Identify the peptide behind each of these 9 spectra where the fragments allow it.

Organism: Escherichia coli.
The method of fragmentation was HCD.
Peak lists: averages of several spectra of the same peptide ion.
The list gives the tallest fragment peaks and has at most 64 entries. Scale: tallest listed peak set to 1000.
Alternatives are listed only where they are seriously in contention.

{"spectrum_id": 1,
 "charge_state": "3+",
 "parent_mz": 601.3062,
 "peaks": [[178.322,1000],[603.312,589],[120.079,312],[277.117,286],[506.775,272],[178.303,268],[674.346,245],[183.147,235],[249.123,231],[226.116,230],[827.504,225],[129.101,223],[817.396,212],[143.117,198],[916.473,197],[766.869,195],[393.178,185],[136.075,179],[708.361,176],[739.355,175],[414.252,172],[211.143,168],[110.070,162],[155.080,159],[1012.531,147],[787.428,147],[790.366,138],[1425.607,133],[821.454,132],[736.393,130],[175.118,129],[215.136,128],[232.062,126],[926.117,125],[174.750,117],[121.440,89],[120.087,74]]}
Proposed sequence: FEPLSSEPGALAPLMDK
Certainty: 0.90
Mods: none
Explained intensity: 38%
Stretches of unproven order: F1-E2, P3-E7, P8-A10, P13-L14, M15-K17
Fragment annotation:
120.079	Imm-F
129.101	y1-H2O
226.116	int PGA
249.123	a2
277.117	b2
393.178	y3
506.775	y10++
603.312	y5
674.346	y6
787.428	y7
790.366	b7
1012.531	y10

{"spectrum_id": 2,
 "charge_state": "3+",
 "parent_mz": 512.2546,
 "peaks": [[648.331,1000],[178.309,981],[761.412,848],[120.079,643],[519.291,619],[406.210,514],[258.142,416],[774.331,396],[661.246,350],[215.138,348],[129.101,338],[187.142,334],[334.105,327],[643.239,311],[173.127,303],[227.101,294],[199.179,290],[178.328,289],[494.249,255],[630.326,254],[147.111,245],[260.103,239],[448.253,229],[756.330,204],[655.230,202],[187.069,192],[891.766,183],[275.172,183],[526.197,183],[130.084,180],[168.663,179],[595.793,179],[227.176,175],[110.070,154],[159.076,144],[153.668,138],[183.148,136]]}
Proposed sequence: GEM[Oxidation]PETLLEIMQK
Certainty: 0.99
Mods: oxidation on M3
Explained intensity: 67%
Stretches of unproven order: G1-E2, P4-T6
Fragment annotation:
129.101	y1-H2O
130.084	y1-NH3
147.111	y1
159.076	a2
187.069	b2
187.142	int TL-CO
199.179	int LL-CO
215.138	int TL
227.101	int PE
227.176	int LL
258.142	y2-NH3
260.103	int MQ
275.172	y2
334.105	b3
406.210	y3
519.291	y4
630.326	y5-H2O
643.239	b6-H2O
648.331	y5
661.246	b6
756.330	b7-H2O
761.412	y6
774.331	b7

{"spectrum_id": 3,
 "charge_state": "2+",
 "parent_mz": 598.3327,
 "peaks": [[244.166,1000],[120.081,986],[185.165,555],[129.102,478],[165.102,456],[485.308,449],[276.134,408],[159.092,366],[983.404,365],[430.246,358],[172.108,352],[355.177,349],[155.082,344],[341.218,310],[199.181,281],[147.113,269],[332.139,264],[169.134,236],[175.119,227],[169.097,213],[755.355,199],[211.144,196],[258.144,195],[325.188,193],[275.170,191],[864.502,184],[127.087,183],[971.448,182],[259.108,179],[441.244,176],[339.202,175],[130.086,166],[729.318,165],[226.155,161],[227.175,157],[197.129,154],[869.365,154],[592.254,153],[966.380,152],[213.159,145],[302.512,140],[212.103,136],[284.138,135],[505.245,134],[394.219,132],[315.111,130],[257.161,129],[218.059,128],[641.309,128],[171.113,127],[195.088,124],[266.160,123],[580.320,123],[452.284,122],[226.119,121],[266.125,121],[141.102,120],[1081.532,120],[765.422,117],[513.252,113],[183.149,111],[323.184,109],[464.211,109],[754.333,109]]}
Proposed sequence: FQQAGHKPVAL
Certainty: 0.45
Alternative assignments: QVSRRQFFK, probability 0.10; TEPKPVAQTPK, probability 0.10
The fragments do not clearly separate these candidates.
Fragment annotation (first sequence):
120.081	Imm-F
259.108	b2-NH3
276.134	b2

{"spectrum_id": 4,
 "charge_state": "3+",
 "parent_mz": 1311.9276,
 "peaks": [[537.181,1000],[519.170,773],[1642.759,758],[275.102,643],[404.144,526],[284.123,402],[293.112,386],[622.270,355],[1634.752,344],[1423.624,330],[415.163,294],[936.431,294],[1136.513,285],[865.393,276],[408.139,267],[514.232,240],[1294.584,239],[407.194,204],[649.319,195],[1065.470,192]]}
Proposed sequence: EYEDIPADMVELANEWHQNLIESAAEASEELMEK
Certainty: 0.90
Mods: none
Explained intensity: 91%
Stretches of unproven order: E1-Y2, E3-D4, P6-I21, S23-A24, S28-E29, E30-L31, M32-K34
Fragment annotation:
275.102	b2-H2O
284.123	int PAD
293.112	b2
404.144	b3-H2O
407.194	y3
408.139	int YED
415.163	int PADM
514.232	int PADMV
519.170	b4-H2O
537.181	b4
649.319	y5
865.393	y7
936.431	y8
1065.470	y9
1136.513	y10
1294.584	y12
1423.624	y13
1642.759	y29++

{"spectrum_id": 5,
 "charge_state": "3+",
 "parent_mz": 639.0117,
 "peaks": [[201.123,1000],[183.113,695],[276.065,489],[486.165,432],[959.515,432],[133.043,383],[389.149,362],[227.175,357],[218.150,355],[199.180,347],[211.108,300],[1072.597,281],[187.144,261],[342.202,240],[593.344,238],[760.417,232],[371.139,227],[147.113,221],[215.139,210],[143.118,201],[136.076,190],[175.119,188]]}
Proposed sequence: EVC[Carbamidomethyl]DLLLLAQGKLDEAK
Certainty: 0.90
Mods: carbamidomethylation on C3
Explained intensity: 77%
Stretches of unproven order: E1-C3, D4-L6, A9-Q10, G11-E15
Fragment annotation:
133.043	Imm-C(cam)
147.113	y1
199.180	int LL-CO
201.123	a2
211.108	b2-H2O
218.150	y2
227.175	int LL
276.065	int C[Carbamidomethyl]D
342.202	int DLL
371.139	b3-H2O
389.149	b3
486.165	b4-H2O
593.344	y11++
760.417	y7
959.515	y9
1072.597	y10

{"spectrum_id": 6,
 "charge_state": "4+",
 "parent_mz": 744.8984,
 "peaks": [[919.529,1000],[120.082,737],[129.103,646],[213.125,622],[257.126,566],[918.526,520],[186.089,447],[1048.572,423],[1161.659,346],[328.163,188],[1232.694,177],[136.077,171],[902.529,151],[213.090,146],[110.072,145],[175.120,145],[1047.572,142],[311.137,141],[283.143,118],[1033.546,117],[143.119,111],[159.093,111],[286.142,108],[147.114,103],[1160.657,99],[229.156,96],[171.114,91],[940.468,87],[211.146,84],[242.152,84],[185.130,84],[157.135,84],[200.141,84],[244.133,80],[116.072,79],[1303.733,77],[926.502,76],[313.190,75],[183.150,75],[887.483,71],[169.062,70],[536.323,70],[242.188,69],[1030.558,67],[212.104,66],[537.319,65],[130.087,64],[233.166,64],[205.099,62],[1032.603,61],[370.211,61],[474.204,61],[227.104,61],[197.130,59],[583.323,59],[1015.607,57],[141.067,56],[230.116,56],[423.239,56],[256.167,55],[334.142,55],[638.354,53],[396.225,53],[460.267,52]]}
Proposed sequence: FGELKPDVFVGIDAPDFNITLEGNLKK
Certainty: 0.60
Fragment annotation:
120.082	Imm-F
129.103	y1-H2O
130.087	y1-NH3
147.114	y1
205.099	b2
334.142	b3
902.529	y8
1033.546	b9

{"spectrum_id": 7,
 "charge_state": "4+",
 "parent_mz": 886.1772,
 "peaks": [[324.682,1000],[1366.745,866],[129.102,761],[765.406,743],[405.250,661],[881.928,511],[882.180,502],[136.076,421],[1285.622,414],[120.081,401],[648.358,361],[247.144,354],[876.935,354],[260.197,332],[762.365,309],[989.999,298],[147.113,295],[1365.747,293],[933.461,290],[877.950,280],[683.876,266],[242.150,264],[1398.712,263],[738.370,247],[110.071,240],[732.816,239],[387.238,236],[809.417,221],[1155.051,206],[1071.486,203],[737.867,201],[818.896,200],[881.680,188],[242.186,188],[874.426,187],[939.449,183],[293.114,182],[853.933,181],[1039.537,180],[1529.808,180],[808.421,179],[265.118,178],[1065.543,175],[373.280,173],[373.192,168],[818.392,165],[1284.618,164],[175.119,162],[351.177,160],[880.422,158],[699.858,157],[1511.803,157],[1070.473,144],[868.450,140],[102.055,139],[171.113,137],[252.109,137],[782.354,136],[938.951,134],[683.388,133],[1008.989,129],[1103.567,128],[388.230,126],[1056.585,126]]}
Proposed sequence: EYYEKDEELHQVLTQIGSGVFSPEDPGRYR
Certainty: 0.90
Mods: none
Explained intensity: 35%
Stretches of unproven order: E1-Y2, Y3-H10, T14-I16, G17-D25, P26-Y29
Fragment annotation:
102.055	a1
110.071	Imm-H
120.081	Imm-F
136.076	Imm-Y
175.119	y1
265.118	a2
293.114	b2
324.682	y5++
373.192	y6-H2O++
648.358	y5
732.816	b11++
762.365	y14++
782.354	b12++
881.680	p-H2O++++
881.928	p-NH3++++
882.180	p-NH3++++ isotope
933.461	y17++
989.999	y18++
1039.537	y19++
1103.567	y20++

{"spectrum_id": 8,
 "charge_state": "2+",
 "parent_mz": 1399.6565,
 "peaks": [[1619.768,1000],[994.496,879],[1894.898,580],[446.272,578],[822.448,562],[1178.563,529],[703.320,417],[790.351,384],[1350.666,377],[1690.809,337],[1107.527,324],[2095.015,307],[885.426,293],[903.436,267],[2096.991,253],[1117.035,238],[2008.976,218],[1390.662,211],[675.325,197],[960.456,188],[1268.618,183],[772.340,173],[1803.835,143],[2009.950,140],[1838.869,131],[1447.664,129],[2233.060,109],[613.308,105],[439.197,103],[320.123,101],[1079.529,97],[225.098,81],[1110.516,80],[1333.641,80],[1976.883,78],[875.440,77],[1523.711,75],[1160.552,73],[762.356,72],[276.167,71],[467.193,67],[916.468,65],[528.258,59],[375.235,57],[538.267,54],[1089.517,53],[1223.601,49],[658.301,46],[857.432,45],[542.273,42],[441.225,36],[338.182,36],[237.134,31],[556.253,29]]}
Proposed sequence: FDGFVHSIGFAPGDQLDGDYVN[Deamidated]AVTR
Certainty: 0.90
Alternative assignments: FDGFVHSIGFAPGDQ[Deamidated]LDGDYVNAVTR, probability 0.05
Positional isomers that this scan does not fully resolve.
Mods: deamidation on N22
Explained intensity: 56%
Stretches of unproven order: F1-D2, G13-D14, G18-N22, T25-R26
Fragment annotation (first sequence):
225.098	int HS
237.134	int VH
276.167	y2
320.123	b3
338.182	int HSI
375.235	y3
439.197	a4
441.225	int GFVH
446.272	y4
467.193	b4
675.325	a6
703.320	b6
762.356	y14++
772.340	b7-H2O
790.351	b7
875.440	a8
885.426	b8-H2O
903.436	b8
960.456	b9
1079.529	a10
1089.517	b10-H2O
1107.527	b10
1110.516	y10
1117.035	y21++
1160.552	b11-H2O
1178.563	b11
1223.601	y11
1268.618	y24++
1333.641	y12-H2O
1390.662	p-H2O++
1447.664	b14
1523.711	y14
1803.835	b17
1838.869	y17
2008.976	y19
2009.950	y19 isotope
2233.060	y21

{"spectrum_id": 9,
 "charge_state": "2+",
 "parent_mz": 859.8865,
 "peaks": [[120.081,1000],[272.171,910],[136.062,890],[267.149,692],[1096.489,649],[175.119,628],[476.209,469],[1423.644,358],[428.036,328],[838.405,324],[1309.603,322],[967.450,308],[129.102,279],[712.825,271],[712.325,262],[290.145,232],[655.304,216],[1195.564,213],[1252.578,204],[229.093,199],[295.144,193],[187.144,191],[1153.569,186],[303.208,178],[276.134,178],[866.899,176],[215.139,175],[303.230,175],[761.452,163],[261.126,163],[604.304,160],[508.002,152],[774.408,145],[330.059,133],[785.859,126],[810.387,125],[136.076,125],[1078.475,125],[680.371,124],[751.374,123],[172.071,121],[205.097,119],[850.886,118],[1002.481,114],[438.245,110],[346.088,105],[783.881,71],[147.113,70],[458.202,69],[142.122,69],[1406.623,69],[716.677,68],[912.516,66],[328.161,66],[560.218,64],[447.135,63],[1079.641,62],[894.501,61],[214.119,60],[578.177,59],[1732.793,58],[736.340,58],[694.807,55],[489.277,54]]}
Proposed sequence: FFN[Deamidated]GGVEESFKGEDR
Certainty: 0.99
Mods: deamidation on N3
Explained intensity: 47%
Stretches of unproven order: G12-E13
Fragment annotation:
120.081	Imm-F
175.119	y1
214.119	int GGV
267.149	a2
290.145	y2
295.144	b2
458.202	y4-H2O
476.209	y4
604.304	y5
655.304	y12++
712.825	y13++
751.374	y6
838.405	y7
850.886	p-H2O++
967.450	y8
1078.475	y9-H2O
1096.489	y9
1195.564	y10
1252.578	y11
1309.603	y12
1406.623	y13-H2O